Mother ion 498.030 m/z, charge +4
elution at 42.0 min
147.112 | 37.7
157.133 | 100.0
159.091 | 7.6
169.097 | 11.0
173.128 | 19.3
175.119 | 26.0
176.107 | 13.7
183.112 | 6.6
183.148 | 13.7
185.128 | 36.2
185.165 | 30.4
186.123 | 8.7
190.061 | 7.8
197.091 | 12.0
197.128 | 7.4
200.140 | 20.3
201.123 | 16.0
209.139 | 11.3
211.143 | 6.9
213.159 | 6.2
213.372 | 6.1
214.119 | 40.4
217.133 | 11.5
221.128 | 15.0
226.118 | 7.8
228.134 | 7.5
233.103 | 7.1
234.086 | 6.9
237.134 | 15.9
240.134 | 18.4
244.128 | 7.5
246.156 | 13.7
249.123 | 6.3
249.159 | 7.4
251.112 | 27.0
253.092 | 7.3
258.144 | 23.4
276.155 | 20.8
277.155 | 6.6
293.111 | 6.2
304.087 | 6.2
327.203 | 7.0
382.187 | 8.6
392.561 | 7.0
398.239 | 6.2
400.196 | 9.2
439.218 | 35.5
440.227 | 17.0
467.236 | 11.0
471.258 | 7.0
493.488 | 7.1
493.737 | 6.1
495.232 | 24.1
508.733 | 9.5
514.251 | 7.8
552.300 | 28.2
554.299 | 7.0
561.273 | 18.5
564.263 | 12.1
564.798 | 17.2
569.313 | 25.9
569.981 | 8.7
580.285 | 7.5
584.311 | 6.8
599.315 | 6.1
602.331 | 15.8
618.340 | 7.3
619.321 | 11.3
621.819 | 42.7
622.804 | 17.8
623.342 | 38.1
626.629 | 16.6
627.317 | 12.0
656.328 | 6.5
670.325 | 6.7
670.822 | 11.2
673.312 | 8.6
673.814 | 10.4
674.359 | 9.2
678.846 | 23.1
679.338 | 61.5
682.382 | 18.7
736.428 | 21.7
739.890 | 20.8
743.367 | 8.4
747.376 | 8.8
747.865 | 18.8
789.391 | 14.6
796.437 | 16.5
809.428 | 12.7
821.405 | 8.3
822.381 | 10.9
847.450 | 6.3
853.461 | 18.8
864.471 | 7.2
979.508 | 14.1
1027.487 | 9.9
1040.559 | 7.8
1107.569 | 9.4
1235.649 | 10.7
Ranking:
1) ALVNIDKKQDQLALYEK (0.99)
Modifications: none
Elemental formula: C89H149N23O28
Monoisotopic mass: 1988.0942 Da
Explained intensity: 35%
Cleavages seen: 15 of 16
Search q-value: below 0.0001
Order taken from the database: A1-L2
What each peak is:
157.133: a2
623.342: y5
147.112: y1
185.128: b2
439.218: y3
552.300: y4
569.313: y14³⁺
258.144: y2-H2O
736.428: y6
276.155: y2
739.890: y12²⁺
853.461: y14²⁺
682.382: y11²⁺
796.437: y13²⁺
602.331: y15³⁺
979.508: y8
1235.649: y10
1107.569: y9
618.340: y10²⁺
864.471: y7
327.203: internal-LVN
471.258: internal-NIDK
847.450: y7-NH3
398.239: b4
Probable co-eluting peptide: HVYVQKPLTHDIWEAR, 4+, precursor 498.77. Ions: y1 175.119, b2 237.134, y2 246.156, b3 400.196, y4 561.273, y5 674.359, y6 789.391, y8 1027.487

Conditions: Organism(s): Maribacter sp. MAR_2009_72. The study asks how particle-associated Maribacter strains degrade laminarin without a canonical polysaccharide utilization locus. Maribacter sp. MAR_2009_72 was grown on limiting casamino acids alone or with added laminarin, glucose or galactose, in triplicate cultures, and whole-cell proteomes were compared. The peptides result from digestion with trypsin. Fragmentation was carried out by HCD, with Q Exactive HF as the instrument.